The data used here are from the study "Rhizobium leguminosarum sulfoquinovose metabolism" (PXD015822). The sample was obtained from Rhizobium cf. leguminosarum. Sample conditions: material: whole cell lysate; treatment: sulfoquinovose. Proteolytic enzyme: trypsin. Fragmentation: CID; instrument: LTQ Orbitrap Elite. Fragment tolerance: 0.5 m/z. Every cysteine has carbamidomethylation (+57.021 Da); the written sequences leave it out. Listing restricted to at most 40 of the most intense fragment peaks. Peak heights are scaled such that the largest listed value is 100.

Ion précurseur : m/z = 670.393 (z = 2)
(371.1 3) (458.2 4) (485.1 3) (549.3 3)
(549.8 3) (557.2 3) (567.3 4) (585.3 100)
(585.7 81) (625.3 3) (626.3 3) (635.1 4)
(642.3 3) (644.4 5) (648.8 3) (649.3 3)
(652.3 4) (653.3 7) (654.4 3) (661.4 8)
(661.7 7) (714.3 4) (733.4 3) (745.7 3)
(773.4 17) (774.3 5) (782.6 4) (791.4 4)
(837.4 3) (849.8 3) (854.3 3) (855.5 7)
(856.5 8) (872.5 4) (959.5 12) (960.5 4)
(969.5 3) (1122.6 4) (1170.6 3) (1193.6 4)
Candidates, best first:
#1 GLPISVVDEVIAK, probability 65%
#2 GLPLSVVDEVIAK, probability 30%
The sequence fits with Ile and with Leu.
Annotated peaks under the best match:
ion	m/z
y7	773.4
y8	872.5
y9	959.5
y11^2	585.3
b6	567.3
b11	1122.6
b12	1193.6
y8-17	855.5
b6-18	549.3
precursor-18^2	661.4
y7 M+1	774.3
y9 M+1	960.5